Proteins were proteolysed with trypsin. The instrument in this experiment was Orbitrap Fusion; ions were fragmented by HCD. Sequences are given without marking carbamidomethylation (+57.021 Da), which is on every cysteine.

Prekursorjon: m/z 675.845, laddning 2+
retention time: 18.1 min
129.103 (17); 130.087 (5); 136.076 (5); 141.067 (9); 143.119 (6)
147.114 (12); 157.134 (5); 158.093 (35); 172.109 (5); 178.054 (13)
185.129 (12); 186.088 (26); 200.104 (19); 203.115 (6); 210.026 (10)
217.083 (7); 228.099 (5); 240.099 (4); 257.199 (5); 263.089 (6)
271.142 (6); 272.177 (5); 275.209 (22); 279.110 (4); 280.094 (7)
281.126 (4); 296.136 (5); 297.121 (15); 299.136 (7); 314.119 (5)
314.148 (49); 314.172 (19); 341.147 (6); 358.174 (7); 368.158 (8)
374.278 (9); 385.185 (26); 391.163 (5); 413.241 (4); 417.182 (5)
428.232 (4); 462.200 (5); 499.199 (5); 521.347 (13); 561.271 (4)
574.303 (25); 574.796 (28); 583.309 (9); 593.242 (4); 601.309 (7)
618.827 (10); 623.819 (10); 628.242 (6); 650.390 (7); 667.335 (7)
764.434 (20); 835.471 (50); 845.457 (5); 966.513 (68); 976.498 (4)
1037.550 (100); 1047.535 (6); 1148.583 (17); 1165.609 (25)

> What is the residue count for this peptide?
12 residues in total.

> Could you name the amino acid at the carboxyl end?
Lysine, symbol K.

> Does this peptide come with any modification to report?
No, nothing to report.

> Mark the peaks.
147.11,y1
275.21,y2
374.28,y3
521.35,y4
650.39,y5
764.43,y6
835.47,y7
966.51,y8
1037.55,y9
1165.61,y10
583.31,y10^2
618.83,y11^2
186.09,b2
314.15,b3
385.19,b4
129.10,y1-H2O
130.09,y1-NH3
257.20,y2-H2O
1148.58,y10-NH3
574.30,y10-H2O^2
574.80,y10-NH3^2
296.14,b3-H2O
297.12,b3-NH3
368.16,b4-NH3
499.20,b5-NH3
158.09,a2
667.34,prec-NH3^2
172.11,int(AQ-CO)
200.10,int(AQ)
271.14,int(AQA)
391.16,int(NEF)
462.20,int(ANEF)

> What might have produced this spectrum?
NAQAMANEFVKK
Estimated confidence: 99%
Not ruled out: nothing close